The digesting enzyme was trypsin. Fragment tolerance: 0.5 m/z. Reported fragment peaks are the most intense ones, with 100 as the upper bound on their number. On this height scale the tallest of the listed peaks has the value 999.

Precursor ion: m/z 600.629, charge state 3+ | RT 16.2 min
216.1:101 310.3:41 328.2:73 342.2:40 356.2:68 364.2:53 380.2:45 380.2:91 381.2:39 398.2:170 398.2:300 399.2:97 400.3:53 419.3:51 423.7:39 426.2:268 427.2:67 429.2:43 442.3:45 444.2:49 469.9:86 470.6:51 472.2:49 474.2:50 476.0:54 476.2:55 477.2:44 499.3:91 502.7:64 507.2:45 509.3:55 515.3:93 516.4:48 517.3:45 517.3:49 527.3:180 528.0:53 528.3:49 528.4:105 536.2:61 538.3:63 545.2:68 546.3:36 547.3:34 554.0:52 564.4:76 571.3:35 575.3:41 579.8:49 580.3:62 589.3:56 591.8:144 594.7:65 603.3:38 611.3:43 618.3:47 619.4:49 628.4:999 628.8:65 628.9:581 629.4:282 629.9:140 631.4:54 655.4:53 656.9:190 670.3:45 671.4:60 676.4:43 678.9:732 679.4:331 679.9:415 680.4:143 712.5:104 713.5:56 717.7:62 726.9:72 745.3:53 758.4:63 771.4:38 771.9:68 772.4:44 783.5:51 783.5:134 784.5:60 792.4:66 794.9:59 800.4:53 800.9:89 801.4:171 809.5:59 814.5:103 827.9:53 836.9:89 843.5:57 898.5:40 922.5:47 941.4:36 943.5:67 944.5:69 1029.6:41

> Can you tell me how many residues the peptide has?
Residue count: 16.

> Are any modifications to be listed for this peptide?
No, there is none to report.

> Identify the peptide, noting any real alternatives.
EAGWTPEMDALAQRPK
Confidence: high
Other possibilities: none

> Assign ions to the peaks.
426.2	b(4)-H2O
427.2	b(4)-H2O 13C
444.2	b(4)
515.3	y(9)(2+) or y(13)(3+)
527.3	b(5)-H2O
545.2	b(5)
628.4	y(11)(2+)
678.9	y(12)(2+)
712.5	y(6)
713.5	y(6) 13C
771.4	b(7)
783.5	y(7)
784.5	y(7) 13C
898.5	y(8)
1029.6	y(9)

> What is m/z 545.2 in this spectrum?
The ion observed at m/z 545.2 is b(5). It represents the first 5 residues (EAGWT), charge 1+.

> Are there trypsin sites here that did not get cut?
No missed cleavages.